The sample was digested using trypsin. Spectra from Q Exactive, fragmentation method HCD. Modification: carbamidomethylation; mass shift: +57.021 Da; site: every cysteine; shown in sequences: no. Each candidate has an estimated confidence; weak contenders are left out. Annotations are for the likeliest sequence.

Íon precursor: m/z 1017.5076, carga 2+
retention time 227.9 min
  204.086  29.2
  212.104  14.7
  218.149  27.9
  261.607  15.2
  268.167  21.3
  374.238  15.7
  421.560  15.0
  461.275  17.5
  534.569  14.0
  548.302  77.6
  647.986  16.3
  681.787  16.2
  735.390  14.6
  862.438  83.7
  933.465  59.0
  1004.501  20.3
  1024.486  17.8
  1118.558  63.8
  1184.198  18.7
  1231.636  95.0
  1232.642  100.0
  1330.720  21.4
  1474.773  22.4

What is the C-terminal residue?
Lysine (K).

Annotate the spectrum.
y2 +AK 218.149, y4 +GV 374.238, y5 +S 461.275, y6 +S 548.302, y9 +GAW 862.438, y10 +A 933.465, y11 +A 1004.501, y12 +N 1118.558, y13 +I 1231.636, y14 +V 1330.720, y16 +GS 1474.773, b3-H2O 268.167, y13 isotope 1232.642

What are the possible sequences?
ATINCGSVINAAGAWSSGVAK, 99%

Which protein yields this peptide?
FAD-dependent oxidoreductase domain-containing protein 1 (TRIADDRAFT_50587, B3S2T5, Trichoplax adhaerens), residues 227 to 247.

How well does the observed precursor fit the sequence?
The error is +0.3 ppm, given a calculated m/z of 1017.5073.

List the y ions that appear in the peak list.
y2, y4, y5, y6, y9, y10, y11, y12, y13, y14 and y16.

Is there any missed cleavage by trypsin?
Missed cleavages: none.